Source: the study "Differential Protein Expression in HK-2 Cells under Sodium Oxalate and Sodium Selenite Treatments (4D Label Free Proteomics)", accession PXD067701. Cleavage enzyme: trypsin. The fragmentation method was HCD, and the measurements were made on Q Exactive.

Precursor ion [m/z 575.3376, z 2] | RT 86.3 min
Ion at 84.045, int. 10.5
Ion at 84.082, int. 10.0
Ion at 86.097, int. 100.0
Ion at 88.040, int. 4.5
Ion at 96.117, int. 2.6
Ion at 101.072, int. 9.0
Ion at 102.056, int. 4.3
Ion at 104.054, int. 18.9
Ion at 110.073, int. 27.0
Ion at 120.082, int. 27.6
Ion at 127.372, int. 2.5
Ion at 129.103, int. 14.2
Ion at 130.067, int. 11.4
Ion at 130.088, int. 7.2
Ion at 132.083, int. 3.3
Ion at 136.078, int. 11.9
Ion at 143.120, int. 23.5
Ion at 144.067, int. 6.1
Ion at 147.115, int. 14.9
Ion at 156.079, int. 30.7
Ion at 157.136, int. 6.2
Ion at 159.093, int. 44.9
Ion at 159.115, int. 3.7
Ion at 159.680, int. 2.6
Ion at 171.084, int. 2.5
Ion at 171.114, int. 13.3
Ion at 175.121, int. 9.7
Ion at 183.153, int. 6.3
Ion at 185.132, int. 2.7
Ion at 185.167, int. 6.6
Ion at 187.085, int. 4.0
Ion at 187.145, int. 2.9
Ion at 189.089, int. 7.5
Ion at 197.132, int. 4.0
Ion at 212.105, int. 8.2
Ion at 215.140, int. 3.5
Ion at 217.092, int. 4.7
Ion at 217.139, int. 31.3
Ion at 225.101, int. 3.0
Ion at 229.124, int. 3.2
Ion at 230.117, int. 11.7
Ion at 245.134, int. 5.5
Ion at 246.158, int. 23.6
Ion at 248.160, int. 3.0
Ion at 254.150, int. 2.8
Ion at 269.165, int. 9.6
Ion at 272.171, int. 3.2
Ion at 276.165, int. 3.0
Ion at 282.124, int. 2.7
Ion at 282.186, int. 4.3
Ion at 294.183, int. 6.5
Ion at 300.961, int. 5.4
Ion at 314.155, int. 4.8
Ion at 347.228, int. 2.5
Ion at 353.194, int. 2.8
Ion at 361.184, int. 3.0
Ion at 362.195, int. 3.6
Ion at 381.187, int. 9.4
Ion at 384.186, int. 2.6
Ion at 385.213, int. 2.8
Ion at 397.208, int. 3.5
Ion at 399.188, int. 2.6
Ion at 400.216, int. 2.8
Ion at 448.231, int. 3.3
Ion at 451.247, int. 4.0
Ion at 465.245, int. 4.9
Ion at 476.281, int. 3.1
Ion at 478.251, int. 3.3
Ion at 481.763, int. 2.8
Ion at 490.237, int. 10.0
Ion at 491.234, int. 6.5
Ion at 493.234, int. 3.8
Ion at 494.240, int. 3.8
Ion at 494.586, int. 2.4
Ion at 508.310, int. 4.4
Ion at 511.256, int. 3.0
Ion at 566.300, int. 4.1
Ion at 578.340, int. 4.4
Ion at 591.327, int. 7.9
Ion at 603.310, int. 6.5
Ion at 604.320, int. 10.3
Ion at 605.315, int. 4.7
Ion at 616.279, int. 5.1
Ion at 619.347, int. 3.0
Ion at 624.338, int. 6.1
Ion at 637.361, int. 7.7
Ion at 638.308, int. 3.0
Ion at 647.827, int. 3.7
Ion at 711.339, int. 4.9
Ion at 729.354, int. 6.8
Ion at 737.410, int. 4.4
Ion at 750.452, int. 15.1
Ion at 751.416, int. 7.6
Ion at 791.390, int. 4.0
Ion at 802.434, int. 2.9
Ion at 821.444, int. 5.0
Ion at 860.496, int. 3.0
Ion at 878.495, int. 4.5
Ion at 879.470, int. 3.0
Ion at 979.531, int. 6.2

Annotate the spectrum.
y1 +K = 147.115 | y2 +F = 294.183 | y4 +TL = 508.310 | y5 +E = 637.361 | y6 +I = 750.452 | y7 +Q = 878.495 | y8 +T = 979.531 | b2 +GL = 171.114 | b4 +TQ = 400.216 | y1-H2O = 129.103 | y1-NH3 = 130.088 | y5-H2O = 619.347 | y7-H2O = 860.496 | y8-NH3(2+) = 481.763 | b3-H2O = 254.150 | b6-H2O = 624.338 | a2 = 143.120 | E-H2O immonium = 84.045 | K-NH3 immonium = 84.082 | L/I immonium = 86.097 | Q immonium = 101.072 | E immonium = 102.056 | F immonium = 120.082

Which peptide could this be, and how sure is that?
GLTQIETLFK
Posterior probability: 0.99

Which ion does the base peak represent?
The peak at m/z 86.097 is L/I immonium: the immonium ion of leucine or isoleucine.

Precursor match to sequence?
The mass error is +14.4 ppm, as the calculated m/z is 575.3293.

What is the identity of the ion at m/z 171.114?
The peak at m/z 171.114 belongs to b2, i.e. the first 2 residues (GL), charge 1+.

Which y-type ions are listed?
y1, y2, y4, y5, y6, y7 and y8.